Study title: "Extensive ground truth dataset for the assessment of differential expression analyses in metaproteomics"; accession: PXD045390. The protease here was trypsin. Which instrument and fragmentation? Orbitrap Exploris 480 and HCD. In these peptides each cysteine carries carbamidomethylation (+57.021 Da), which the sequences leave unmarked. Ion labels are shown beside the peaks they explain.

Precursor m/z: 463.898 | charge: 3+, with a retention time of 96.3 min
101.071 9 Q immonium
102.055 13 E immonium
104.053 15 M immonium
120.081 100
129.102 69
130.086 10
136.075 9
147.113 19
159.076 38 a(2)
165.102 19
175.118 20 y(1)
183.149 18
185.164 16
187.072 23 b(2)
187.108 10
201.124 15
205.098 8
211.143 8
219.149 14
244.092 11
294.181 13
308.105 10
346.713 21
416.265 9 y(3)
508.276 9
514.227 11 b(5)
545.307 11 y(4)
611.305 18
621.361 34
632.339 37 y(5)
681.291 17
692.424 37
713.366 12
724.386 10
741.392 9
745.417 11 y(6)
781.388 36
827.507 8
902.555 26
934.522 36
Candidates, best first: {"DAAQQMLSELQR": "99%"}
Chemical formula: C56H96N18O21S
Theoretical neutral mass: 1388.6718 Da
Bonds covered: 7 of 11
Measured neutral mass: 1388.672 Da